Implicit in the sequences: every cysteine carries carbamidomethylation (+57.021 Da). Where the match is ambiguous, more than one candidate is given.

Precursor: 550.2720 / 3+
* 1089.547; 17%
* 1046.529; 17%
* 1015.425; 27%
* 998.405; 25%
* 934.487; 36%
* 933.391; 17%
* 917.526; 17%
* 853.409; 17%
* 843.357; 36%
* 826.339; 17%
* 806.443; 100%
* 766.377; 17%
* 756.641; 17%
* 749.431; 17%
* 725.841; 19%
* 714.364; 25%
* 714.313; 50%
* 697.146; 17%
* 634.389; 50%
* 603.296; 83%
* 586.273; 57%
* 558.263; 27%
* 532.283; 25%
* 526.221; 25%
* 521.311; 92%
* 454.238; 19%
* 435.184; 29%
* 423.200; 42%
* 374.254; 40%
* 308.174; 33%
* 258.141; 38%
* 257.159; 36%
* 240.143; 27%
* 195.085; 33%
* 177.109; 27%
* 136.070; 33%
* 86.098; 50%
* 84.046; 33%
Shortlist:
  GHLDYQEGDLFVQK	99%
Elemental formula: C74H109N19O24 | Monoisotopic mass: 1647.7893 Da | Error: +3.0 ppm | Explained intensity: 66% | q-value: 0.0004 | Neutral mass: 1647.794 Da | Residues whose order the peaks leave open: G1-H2, V12-K14
Interpreted peaks: y7+ (806.443), y4+ (521.311), b5+ (586.273), imm(L/I) (86.098), y5+ (634.389), b6+ (714.313), b4+ (423.200), y3+ (374.254), y2-NH3+ (258.141), y2-H2O+ (257.159), b7+ (843.357), imm(E-H2O) (84.046), b2+ (195.085), b3+ (308.174), a5+ (558.263), b9+ (1015.425), y9++ (532.283), b9-NH3+ (998.405), y9-NH3+ (1046.529), y6+ (749.431), b7-NH3+ (826.339)

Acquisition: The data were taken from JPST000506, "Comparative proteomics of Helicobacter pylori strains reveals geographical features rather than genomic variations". Conditions of this sample: organism: Helicobacter pylori. Proteins were cut into peptides with trypsin.